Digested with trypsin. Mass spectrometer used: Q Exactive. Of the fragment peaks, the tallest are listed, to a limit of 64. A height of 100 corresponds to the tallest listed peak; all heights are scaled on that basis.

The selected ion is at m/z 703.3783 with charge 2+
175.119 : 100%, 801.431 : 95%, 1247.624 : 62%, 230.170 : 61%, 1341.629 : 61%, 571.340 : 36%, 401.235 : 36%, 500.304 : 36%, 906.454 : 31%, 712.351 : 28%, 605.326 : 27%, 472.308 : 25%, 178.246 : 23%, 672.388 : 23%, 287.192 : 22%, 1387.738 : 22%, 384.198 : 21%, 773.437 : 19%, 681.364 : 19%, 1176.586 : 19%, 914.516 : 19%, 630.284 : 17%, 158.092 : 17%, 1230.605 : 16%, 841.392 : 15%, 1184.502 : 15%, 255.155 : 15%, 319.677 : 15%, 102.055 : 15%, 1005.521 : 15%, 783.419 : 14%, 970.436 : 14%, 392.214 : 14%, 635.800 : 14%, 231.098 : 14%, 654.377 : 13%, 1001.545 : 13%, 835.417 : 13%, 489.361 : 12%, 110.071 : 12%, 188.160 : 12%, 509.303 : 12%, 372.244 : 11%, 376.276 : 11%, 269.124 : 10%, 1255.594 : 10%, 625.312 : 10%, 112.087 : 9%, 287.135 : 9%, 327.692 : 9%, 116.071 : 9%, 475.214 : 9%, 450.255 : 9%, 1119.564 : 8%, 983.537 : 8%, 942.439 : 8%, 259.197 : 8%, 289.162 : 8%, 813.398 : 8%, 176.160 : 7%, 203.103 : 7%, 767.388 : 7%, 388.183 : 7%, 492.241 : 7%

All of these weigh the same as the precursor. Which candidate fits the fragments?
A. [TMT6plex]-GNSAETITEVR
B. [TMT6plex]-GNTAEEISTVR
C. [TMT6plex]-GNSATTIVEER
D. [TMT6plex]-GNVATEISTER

Which one? D, [TMT6plex]-GNVATEISTER. For the b and y ions, the match counts are 5 for A, 5 for B, 5 for C and 15 for D.

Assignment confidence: 0.99
Matched peaks:
* 102.055 = Imm-E
* 112.087 = Imm-R-NH3
* 158.092 = y1-NH3
* 175.119 = y1
* 203.103 = TE-CO internal
* 230.170 = intact tag
* 231.098 = TE internal
* 259.197 = a1
* 287.135 = y2-NH3
* 287.192 = b1
* 388.183 = y3-NH3
* 401.235 = b2
* 472.308 = a3
* 475.214 = y4-NH3
* 492.241 = y4
* 500.304 = b3
* 571.340 = b4
* 605.326 = y5
* 654.377 = b5-H2O
* 672.388 = b5
* 773.437 = a6
* 783.419 = b6-H2O
* 801.431 = b6
* 835.417 = y7
* 906.454 = y8
* 914.516 = b7
* 983.537 = b8-H2O
* 1001.545 = b8
* 1005.521 = y9
* 1119.564 = y10